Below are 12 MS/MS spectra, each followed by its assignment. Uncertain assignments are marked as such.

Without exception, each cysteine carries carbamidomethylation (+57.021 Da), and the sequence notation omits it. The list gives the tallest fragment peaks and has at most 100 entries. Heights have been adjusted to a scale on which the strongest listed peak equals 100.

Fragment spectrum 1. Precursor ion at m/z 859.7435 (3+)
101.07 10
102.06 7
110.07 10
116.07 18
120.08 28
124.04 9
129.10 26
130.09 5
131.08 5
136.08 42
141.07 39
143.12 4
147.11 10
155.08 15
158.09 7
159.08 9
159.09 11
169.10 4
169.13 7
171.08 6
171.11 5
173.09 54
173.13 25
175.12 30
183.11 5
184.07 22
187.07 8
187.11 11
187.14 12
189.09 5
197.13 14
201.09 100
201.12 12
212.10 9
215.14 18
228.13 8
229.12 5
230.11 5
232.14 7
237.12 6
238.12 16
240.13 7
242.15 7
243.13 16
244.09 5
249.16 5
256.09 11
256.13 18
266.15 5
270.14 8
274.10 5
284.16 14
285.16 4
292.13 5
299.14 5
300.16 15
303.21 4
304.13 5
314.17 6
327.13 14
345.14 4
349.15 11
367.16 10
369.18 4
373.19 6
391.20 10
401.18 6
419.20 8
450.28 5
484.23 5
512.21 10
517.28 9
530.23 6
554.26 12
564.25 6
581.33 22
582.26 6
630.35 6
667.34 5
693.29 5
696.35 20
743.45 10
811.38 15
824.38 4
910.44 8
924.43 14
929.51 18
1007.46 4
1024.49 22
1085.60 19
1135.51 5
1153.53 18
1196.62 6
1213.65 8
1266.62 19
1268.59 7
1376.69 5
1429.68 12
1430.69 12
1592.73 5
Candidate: GE[Methyl]VSTLEPGTYYLENVDDMFKR (high, 85%); other (very low, 15%)
Molecular formula: C114H173N27O39S
Backbone bonds with an ion: 15 of 21
Interpreted peaks: 175.12 = y1, 303.21 = y2, 450.28 = y3, 581.33 = y4, 696.35 = y5, 811.38 = y6, 910.44 = y7, 1024.49 = y8, 1153.53 = y9, 1266.62 = y10, 1429.68 = y11, 1592.73 = y12, 924.43 = y15²⁺, 201.09 = b2, 300.16 = b3, 158.09 = y1-NH3, 1007.46 = y8-NH3, 1135.51 = y9-H2O, 369.18 = b4-H2O, 173.09 = a2, 238.12 = int(PGT-H2O), 256.13 = int(PGT), 419.20 = int(PGTY), 582.26 = int(PGTYY), 102.06 = E immonium, 120.08 = F immonium, 136.08 = Y immonium, 1430.69 = y11 isotope

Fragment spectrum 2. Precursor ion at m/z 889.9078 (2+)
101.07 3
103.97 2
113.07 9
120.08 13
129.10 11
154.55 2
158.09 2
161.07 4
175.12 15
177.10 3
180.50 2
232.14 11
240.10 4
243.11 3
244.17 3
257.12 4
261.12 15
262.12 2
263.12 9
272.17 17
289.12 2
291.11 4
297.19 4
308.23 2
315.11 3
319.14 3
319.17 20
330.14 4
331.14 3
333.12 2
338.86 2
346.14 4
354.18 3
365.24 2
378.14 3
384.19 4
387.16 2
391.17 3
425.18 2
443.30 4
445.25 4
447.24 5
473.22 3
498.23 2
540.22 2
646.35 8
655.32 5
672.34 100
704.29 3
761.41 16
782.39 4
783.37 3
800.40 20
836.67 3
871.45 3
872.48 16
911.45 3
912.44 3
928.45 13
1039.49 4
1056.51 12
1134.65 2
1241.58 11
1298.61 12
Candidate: GMSGFGGQQQQPQQSGR at M+1 (very high, 99%)
Molecular formula: C71H112N26O26S
Backbone bonds with an ion: 11 of 16
Interpreted peaks: 175.12 = y1, 232.14 = y2, 319.17 = y3, 447.24 = y4, 672.34 = y6, 800.40 = y7, 928.45 = y8, 1056.51 = y9, 1241.58 = y11, 1298.61 = y12, 333.12 = b4, 158.09 = y1-NH3, 655.32 = y6-NH3, 782.39 = y7-H2O, 783.37 = y7-NH3, 911.45 = y8-NH3, 1039.49 = y9-NH3, 315.11 = b4-H2O, 704.29 = b8-H2O, 161.07 = a2, 243.11 = int(GGQ), 257.12 = int(QQ), 319.14 = int(GFGG), 354.18 = int(QQP), 101.07 = Q immonium, 120.08 = F immonium, 912.44 = y8-NH3 isotope

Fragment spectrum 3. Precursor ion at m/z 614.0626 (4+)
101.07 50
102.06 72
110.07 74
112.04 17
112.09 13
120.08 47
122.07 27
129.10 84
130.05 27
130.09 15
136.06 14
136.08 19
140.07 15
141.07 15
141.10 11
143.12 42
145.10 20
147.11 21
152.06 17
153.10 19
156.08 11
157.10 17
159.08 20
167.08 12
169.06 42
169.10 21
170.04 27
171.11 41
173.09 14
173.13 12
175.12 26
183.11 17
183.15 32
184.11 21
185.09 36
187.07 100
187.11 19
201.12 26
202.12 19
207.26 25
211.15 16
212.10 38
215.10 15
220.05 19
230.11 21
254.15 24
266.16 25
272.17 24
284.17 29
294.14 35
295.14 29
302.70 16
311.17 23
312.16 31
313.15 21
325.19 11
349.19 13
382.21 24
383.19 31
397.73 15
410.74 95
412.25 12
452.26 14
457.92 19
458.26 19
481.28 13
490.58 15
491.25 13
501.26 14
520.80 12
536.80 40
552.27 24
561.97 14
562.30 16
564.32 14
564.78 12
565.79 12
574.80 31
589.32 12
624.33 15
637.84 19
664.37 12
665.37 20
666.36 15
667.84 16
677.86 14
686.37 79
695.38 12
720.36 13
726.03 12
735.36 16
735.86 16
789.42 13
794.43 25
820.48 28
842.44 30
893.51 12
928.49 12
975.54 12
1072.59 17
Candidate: QTVAVT[Phospho]APSQPPHHTPPRPTPR at M+1 (very low, 35%); other (moderate, 65%)
Interpreted peaks: 175.12 = y1, 820.48 = y7, 410.74 = y7²⁺, 695.38 = y12²⁺, 230.11 = b2, 452.26 = y4-H2O, 520.80 = y9-H2O²⁺, 637.84 = y11-H2O²⁺, 686.37 = y12-H2O²⁺, 842.44 = y15-H2O²⁺, 928.49 = y17-H3PO4²⁺, 212.10 = b2-H2O, 311.17 = b3-H2O, 312.16 = b3-NH3, 382.21 = b4-H2O, 383.19 = b4-NH3, 481.28 = b5-H2O, 101.07 = a1, 202.12 = a2, 589.32 = precursor-H3PO4⁴⁺, 295.14 = int(PSQ-H2O), 313.15 = int(PSQ), 110.07 = H immonium, 112.09 = R-NH3 immonium

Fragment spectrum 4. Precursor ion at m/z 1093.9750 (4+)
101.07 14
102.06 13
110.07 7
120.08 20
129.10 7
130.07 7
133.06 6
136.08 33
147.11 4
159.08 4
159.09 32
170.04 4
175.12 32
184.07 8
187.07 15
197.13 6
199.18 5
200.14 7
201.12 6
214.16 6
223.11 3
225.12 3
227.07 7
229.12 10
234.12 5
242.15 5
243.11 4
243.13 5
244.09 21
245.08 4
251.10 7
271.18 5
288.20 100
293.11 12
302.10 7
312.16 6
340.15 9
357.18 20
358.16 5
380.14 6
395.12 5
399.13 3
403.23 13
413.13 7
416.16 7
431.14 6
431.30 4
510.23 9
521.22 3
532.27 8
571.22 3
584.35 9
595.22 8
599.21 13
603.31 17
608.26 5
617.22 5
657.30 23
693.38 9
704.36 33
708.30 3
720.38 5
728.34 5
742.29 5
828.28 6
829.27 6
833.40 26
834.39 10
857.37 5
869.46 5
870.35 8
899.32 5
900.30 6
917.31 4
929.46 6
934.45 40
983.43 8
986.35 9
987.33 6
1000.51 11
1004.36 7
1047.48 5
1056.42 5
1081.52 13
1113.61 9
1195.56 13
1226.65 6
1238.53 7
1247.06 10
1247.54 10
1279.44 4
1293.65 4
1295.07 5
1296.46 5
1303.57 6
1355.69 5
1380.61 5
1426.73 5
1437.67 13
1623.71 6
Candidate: EDGEWNDASYELDQIIGNNDGHFQWGGQNFTETAEDIR at M+2 (low, 45%); EDGEWNDASYELDQIIGN[Deamidated]NDGHFQWGGQNFTETAEDIR at M+1 (very low, 15%); EDGEWNDASYELDQIIGNN[Deamidated]DGHFQWGGQNFTETAEDIR at M+1 (very low, 15%); EDGEWNDASYELDQIIGNNDGHFQ[Deamidated]WGGQNFTETAEDIR at M+1 (very low, 15%)
The 1 Da shift has two readings: isotope or deamidation.
Interpreted peaks (top candidate): 175.12 = y1, 288.20 = y2, 403.23 = y3, 532.27 = y4, 603.31 = y5, 704.36 = y6, 833.40 = y7, 934.45 = y8, 1081.52 = y9, 1195.56 = y10, 1437.67 = y13, 245.08 = b2, 302.10 = b3, 431.14 = b4, 617.22 = b5, 1004.36 = b9, 1296.46 = b11, 271.18 = y2-NH3, 1238.53 = y22-NH3²⁺, 1295.07 = y23-NH3²⁺, 227.07 = b2-H2O, 413.13 = b4-H2O, 599.21 = b5-H2O, 828.28 = b7-H2O, 829.27 = b7-NH3, 899.32 = b8-H2O, 900.30 = b8-NH3, 986.35 = b9-H2O, 987.33 = b9-NH3, 1279.44 = b11-NH3, 102.06 = a1, 159.08 = int(AS), 187.07 = int(GE), 201.12 = int(LD-CO), 214.16 = int(QI-CO), 223.11 = int(SY-CO), 225.12 = int(EL-H2O), 229.12 = int(LD), 242.15 = int(QI), 243.11 = int(QN), 243.13 = int(EL), 244.09 = int(DQ), 251.10 = int(SY), 293.11 = int(YE), 340.15 = int(ELD-H2O), 357.18 = int(LDQ), 358.16 = int(ELD), 380.14 = int(SYE), 416.16 = int(WND), 521.22 = int(YELD), 101.07 = Q immonium, 110.07 = H immonium, 120.08 = F immonium, 136.08 = Y immonium, 159.09 = W immonium

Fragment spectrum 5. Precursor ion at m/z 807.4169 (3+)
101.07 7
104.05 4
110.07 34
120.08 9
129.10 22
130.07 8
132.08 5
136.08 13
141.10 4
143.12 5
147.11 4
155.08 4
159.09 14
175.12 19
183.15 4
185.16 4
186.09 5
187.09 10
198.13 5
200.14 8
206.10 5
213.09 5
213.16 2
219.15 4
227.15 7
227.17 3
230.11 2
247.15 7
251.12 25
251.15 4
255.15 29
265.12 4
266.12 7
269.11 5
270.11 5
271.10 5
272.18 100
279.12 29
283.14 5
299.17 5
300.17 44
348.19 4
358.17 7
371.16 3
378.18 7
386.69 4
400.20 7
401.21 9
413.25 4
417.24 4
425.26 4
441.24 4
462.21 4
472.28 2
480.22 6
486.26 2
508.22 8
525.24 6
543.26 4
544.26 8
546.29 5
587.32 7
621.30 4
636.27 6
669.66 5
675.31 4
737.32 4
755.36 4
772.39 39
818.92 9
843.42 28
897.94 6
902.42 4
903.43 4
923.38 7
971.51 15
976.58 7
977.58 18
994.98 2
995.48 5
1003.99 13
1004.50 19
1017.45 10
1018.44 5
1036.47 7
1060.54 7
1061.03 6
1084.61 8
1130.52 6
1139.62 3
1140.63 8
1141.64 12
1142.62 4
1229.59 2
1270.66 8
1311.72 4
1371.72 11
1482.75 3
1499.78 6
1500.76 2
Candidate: WILPDSAHQTGEIKAPEEIER at M+1 (very high, 99%)
Molecular formula: C107H167N29O35
Backbone bonds with an ion: 14 of 20
Interpreted peaks: 175.12 = y1, 417.24 = y3, 546.29 = y4, 772.39 = y6, 386.69 = y6²⁺, 843.42 = y7, 971.51 = y8, 486.26 = y8²⁺, 1084.61 = y9, 1270.66 = y11, 1371.72 = y12, 1499.78 = y13, 818.92 = y14²⁺, 897.94 = y16²⁺, 1003.99 = y18²⁺, 669.66 = y18³⁺, 1060.54 = y19²⁺, 300.17 = b2, 413.25 = b3, 755.36 = y6-NH3, 378.18 = y6-NH3²⁺, 1482.75 = y13-NH3, 994.98 = y18-H2O²⁺, 995.48 = y18-NH3²⁺, 272.18 = a2, 213.09 = int(PD), 227.17 = int(IL), 230.11 = int(QT), 266.12 = int(HQ), 371.16 = int(PDSA), 401.21 = int(TGEI), 508.22 = int(PDSAH), 636.27 = int(PDSAHQ), 101.07 = Q immonium, 110.07 = H immonium, 159.09 = W immonium, 1004.50 = y18²⁺ isotope

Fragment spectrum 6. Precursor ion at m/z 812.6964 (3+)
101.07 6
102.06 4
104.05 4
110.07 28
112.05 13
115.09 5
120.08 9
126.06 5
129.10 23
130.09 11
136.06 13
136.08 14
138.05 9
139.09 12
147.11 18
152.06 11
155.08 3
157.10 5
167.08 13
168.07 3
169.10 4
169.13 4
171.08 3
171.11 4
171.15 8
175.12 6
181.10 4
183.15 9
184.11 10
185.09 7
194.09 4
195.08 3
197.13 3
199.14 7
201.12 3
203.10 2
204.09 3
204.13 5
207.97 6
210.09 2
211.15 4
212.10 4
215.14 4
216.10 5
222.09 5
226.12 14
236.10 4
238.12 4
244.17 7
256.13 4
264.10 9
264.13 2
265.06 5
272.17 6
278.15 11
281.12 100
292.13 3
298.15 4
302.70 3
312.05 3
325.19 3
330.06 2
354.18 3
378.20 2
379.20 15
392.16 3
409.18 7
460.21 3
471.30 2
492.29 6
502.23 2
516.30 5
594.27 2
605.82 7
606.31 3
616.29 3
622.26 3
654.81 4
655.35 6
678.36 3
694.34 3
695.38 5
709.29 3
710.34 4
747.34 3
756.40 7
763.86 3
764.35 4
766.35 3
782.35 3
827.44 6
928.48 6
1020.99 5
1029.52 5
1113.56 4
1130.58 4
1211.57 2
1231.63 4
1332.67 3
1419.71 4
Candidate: S[Phospho]PNQGTNTHSTTTTTATYLTMK (very high, 98%)
Molecular formula: C97H159N28O41PS
Backbone bonds with an ion: 12 of 21
Interpreted peaks: 147.11 = y1, 278.15 = y2, 379.20 = y3, 655.35 = y5, 756.40 = y6, 827.44 = y7, 928.48 = y8, 1130.58 = y10, 1231.63 = y11, 1332.67 = y12, 1419.71 = y13, 265.06 = b2, 129.10 = y1-H2O, 130.09 = y1-NH3, 181.10 = y3-H2O²⁺, 1113.56 = y10-NH3, 1020.99 = y19-NH3²⁺, 167.08 = b2-H3PO4, 281.12 = b3-H3PO4, 409.18 = b4-H3PO4, 460.21 = b9-H3PO4²⁺, 184.11 = int(PN-CO), 185.09 = int(TT-H2O), 197.13 = int(LT-H2O), 203.10 = int(TT), 212.10 = int(PN), 215.14 = int(LT), 216.10 = int(TN), 378.20 = int(TYL), 101.07 = Q immonium, 104.05 = M immonium, 110.07 = H immonium, 136.08 = Y immonium

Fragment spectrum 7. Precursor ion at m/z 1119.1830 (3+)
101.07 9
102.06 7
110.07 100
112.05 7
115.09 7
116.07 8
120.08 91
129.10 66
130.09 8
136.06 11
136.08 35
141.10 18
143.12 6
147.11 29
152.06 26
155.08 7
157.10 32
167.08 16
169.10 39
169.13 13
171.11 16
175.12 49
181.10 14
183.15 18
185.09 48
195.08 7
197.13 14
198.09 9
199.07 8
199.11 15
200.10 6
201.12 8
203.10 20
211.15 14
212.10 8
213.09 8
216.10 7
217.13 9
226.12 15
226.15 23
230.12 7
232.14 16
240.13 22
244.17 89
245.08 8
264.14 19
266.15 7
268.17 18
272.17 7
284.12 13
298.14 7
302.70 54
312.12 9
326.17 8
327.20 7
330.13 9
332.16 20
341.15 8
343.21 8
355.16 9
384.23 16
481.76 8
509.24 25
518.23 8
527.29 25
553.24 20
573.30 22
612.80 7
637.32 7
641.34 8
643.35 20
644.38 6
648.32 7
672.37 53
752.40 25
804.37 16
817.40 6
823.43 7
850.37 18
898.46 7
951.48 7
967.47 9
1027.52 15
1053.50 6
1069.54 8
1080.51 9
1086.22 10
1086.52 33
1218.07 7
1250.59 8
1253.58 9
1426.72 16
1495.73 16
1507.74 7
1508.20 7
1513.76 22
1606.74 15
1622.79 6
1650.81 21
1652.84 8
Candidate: RSSLEVPEEAGSAISHPADGN[Deamidated]SNGAAPAEAGT[Phospho]PK (low, 45%); RSSLEVPEEAGSAISHPADGNSN[Deamidated]GAAPAEAGT[Phospho]PK (low, 40%); RSSLEVPEEAGSAISHPADGNSNGAAPAEAGT[Phospho]PK at M+1 (very low, 5%)
The 1 Da shift has two readings: isotope or deamidation.
Interpreted peaks (top candidate): 147.11 = y1, 244.17 = y2, 553.24 = y5, 850.37 = y8, 573.30 = b5, 672.37 = b6, 898.46 = b8, 1027.52 = b9, 1426.72 = b14, 1513.76 = b15, 1650.81 = b16, 967.47 = b19²⁺, 1053.50 = b21²⁺, 1218.07 = b25²⁺, 1253.58 = b26²⁺, 129.10 = y1-H2O, 130.09 = y1-NH3, 226.15 = y2-H2O, 327.20 = y3-H3PO4, 384.23 = y4-H3PO4, 823.43 = y9-H3PO4, 951.48 = y11-H3PO4, 804.37 = y18-H3PO4²⁺, 752.40 = b7-NH3, 612.80 = b12-H2O²⁺, 648.32 = b13-H2O²⁺, 1495.73 = b15-H2O, 817.40 = b16-NH3²⁺, 644.38 = a6, 1086.52 = precursor-H3PO4³⁺, 198.09 = int(AGS-H2O), 200.10 = int(GAA), 216.10 = int(AGS), 240.13 = int(AAP), 284.12 = int(PAD), 298.14 = int(PAE), 312.12 = int(EEA-H2O), 326.17 = int(EVP), 330.13 = int(EEA), 341.15 = int(PADG), 102.06 = E immonium, 110.07 = H immonium

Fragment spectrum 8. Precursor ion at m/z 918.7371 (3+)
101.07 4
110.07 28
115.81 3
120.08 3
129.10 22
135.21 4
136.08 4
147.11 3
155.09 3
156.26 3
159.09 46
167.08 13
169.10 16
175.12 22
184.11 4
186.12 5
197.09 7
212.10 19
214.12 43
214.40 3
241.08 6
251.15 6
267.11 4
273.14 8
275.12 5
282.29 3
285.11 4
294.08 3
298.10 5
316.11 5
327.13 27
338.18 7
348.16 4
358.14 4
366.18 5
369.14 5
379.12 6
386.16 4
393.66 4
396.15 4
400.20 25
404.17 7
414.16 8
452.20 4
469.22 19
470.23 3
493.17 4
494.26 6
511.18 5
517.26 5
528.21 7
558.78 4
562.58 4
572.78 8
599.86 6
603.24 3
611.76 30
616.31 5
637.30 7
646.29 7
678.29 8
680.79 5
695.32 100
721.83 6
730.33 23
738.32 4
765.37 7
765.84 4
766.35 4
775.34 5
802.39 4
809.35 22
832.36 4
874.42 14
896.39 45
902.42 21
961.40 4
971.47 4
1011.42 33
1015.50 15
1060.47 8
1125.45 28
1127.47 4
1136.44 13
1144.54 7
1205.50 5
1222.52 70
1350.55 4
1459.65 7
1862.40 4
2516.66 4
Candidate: VNWVEHHLEEEGAPNDSNPEMYR at M+2 (very high, 99%)
Molecular formula: C118H170N34O41S
Backbone bonds with an ion: 18 of 22
Interpreted peaks: 175.12 = y1, 338.18 = y2, 469.22 = y3, 695.32 = y5, 348.16 = y5²⁺, 809.35 = y6, 896.39 = y7, 1011.42 = y8, 1125.45 = y9, 1222.52 = y10, 611.76 = y10²⁺, 1127.47 = y19²⁺, 214.12 = b2, 400.20 = b3, 765.37 = b6, 902.42 = b7, 1015.50 = b8, 1144.54 = b9, 572.78 = b9²⁺, 637.30 = b10²⁺, 1459.65 = b12, 730.33 = b12²⁺, 765.84 = b13²⁺, 452.20 = y3-NH3, 678.29 = y5-NH3, 1205.50 = y10-NH3, 603.24 = y10-NH3²⁺, 197.09 = b2-NH3, 721.83 = b12-NH3²⁺, 186.12 = a2, 874.42 = a7, 169.10 = int(AP), 184.11 = int(PN-CO), 212.10 = int(PN), 251.15 = int(HL), 275.12 = int(HH), 298.10 = int(EEG-H2O), 316.11 = int(EEG), 327.13 = int(PND), 358.14 = int(PEM), 366.18 = int(VEH), 404.17 = int(EHH), 414.16 = int(PNDS), 528.21 = int(PNDSN), 110.07 = H immonium, 136.08 = Y immonium, 159.09 = W immonium

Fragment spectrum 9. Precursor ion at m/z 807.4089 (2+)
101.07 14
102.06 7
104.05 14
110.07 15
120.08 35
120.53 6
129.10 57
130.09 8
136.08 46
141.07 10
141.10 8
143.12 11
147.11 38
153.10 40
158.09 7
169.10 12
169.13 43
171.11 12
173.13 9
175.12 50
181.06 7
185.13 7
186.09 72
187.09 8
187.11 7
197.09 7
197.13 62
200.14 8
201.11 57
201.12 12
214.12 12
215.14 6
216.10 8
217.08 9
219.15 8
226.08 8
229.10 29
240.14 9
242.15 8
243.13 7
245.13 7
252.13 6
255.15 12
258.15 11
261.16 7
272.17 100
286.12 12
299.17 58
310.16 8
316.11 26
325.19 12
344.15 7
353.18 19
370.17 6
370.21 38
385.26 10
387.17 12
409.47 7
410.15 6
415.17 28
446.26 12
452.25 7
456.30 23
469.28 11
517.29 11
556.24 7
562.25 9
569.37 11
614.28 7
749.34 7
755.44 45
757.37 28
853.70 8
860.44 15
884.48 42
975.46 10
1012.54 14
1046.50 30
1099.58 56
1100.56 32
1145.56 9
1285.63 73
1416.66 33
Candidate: VPMGESQEGEIAIPR at M+1 (very high, 99%)
Molecular formula: C68H113N19O24S
Backbone bonds with an ion: 12 of 14
Interpreted peaks: 175.12 = y1, 272.17 = y2, 385.26 = y3, 456.30 = y4, 569.37 = y5, 755.44 = y7, 884.48 = y8, 1012.54 = y9, 1099.58 = y10, 1285.63 = y12, 1416.66 = y13, 757.37 = y14²⁺, 197.13 = b2, 158.09 = y1-NH3, 255.15 = y2-NH3, 310.16 = b3-H2O, 169.13 = a2, 286.12 = int(PMG), 316.11 = int(EGE), 415.17 = int(PMGE), 101.07 = Q immonium, 102.06 = E immonium, 104.05 = M immonium

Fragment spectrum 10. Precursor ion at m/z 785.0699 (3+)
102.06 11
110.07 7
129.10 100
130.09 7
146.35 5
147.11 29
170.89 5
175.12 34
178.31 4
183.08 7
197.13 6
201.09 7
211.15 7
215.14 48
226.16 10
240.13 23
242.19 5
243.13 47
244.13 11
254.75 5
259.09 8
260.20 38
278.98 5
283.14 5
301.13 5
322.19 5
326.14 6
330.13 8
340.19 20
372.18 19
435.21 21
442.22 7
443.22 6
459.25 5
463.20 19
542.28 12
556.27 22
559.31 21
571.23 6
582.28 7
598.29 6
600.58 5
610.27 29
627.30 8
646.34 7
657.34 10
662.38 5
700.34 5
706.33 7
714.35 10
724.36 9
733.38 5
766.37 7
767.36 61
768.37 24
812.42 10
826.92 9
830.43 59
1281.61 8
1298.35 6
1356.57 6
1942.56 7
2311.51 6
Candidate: LEEAEKPKPEENKPSSPSDLK at M+1 (very high, 99%)
Molecular formula: C101H166N26O38
Backbone bonds with an ion: 11 of 20
Interpreted peaks: 147.11 = y1, 260.20 = y2, 559.31 = y5, 646.34 = y6, 733.38 = y7, 830.43 = y8, 714.35 = y13²⁺, 826.92 = y15²⁺, 243.13 = b2, 372.18 = b3, 443.22 = b4, 129.10 = y1-H2O, 130.09 = y1-NH3, 242.19 = y2-H2O, 542.28 = y5-NH3, 812.42 = y8-H2O, 215.14 = a2, 330.13 = int(EEA), 102.06 = E immonium

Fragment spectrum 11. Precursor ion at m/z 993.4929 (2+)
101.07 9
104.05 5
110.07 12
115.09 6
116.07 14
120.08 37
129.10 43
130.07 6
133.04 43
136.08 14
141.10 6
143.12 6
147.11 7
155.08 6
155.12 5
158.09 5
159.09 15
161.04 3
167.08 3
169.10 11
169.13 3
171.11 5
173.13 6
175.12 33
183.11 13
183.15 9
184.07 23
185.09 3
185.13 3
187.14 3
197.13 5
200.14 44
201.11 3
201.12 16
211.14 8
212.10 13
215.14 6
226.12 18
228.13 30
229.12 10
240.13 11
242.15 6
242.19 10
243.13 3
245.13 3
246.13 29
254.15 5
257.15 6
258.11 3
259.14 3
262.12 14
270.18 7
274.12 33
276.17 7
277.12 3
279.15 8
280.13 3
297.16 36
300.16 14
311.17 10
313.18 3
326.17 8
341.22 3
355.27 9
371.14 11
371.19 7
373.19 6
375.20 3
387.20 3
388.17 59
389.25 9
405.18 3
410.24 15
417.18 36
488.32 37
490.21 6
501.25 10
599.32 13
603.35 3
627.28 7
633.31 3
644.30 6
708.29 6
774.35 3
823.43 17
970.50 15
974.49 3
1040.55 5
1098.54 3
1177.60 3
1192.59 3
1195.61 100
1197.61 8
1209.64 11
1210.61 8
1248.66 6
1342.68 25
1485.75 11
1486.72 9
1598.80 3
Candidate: NLCLE[Methyl]FPQFGYDVLTR (high, 90%)
Molecular formula: C91H136N22O26S
Backbone bonds with an ion: 12 of 15
Interpreted peaks: 175.12 = y1, 276.17 = y2, 389.25 = y3, 488.32 = y4, 603.35 = y5, 823.43 = y7, 970.50 = y8, 1195.61 = y10, 1342.68 = y11, 1485.75 = y12, 1598.80 = y13, 228.13 = b2, 388.17 = b3, 501.25 = b4, 644.30 = b5, 158.09 = y1-NH3, 259.14 = y2-NH3, 1177.60 = y10-H2O, 371.14 = b3-NH3, 627.28 = b5-NH3, 774.35 = b6-NH3, 200.14 = a2, 187.14 = int(LT-CO), 197.13 = int(LT-H2O), 215.14 = int(LT), 226.12 = int(PQ), 245.13 = int(FP), 246.13 = int(LC-CO), 257.15 = int(LE[Methyl]), 274.12 = int(LC), 373.19 = int(FPQ), 387.20 = int(LCL), 417.18 = int(CLE[Methyl]), 708.29 = int(PQFGYD), 101.07 = Q immonium, 120.08 = F immonium, 133.04 = C(cam) immonium, 136.08 = Y immonium

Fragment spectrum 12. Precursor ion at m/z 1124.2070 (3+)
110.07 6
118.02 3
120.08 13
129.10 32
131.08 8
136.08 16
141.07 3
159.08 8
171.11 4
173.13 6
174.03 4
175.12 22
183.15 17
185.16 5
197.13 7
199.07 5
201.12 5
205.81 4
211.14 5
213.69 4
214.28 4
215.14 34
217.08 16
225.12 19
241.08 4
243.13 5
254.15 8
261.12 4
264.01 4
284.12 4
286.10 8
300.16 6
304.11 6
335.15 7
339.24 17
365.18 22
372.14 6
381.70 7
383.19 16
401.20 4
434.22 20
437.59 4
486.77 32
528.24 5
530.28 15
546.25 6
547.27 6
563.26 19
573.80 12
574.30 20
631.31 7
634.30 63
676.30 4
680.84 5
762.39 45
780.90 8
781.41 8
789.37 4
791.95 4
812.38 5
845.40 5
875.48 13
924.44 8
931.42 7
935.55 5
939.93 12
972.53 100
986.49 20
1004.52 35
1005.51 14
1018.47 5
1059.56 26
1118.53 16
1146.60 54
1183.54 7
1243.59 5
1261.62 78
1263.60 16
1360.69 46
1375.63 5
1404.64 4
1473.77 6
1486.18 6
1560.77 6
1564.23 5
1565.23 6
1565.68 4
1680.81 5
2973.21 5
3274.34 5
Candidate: ELGTYGNLRPCNFASESLVDSSPLKAEVCR at M+1 (high, 95%)
Molecular formula: C143H229N41O49S2
Backbone bonds with an ion: 20 of 29
Interpreted peaks: 175.12 = y1, 335.15 = y2, 434.22 = y3, 563.26 = y4, 634.30 = y5, 762.39 = y6, 381.70 = y6²⁺, 875.48 = y7, 972.53 = y8, 486.77 = y8²⁺, 1059.56 = y9, 530.28 = y9²⁺, 1146.60 = y10, 573.80 = y10²⁺, 1360.69 = y12, 680.84 = y12²⁺, 1473.77 = y13, 780.90 = y14²⁺, 1183.54 = y21²⁺, 1564.23 = y28²⁺, 243.13 = b2, 300.16 = b3, 401.20 = b4, 1004.52 = b9, 1261.62 = b11, 631.31 = b11²⁺, 1375.63 = b12, 1680.81 = b15, 225.12 = b2-H2O, 383.19 = b4-H2O, 546.25 = b5-H2O, 986.49 = b9-H2O, 1243.59 = b11-H2O, 939.93 = b17-H2O²⁺, 215.14 = a2, 131.08 = int(GT-CO), 141.07 = int(GT-H2O), 159.08 = int(GT), 171.11 = int(LG), 173.13 = int(SL-CO), 183.15 = int(PL-CO), 199.07 = int(SE-H2O), 201.12 = int(SL), 211.14 = int(PL), 217.08 = int(SE), 286.10 = int(SES-H2O), 304.11 = int(SES), 339.24 = int(PLK), 372.14 = int(PCN), 120.08 = F immonium, 136.08 = Y immonium, 781.41 = y14²⁺ isotope

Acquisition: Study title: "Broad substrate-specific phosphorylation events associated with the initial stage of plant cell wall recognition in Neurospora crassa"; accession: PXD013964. Sample from Neurospora crassa. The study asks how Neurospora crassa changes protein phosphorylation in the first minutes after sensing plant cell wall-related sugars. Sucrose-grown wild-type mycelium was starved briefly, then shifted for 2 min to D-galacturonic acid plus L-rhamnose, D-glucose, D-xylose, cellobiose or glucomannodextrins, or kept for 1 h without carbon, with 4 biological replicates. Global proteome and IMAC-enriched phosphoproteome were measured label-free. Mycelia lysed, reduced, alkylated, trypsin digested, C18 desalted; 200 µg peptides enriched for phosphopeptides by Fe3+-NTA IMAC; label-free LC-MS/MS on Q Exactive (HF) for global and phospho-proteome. Cleaved with trypsin.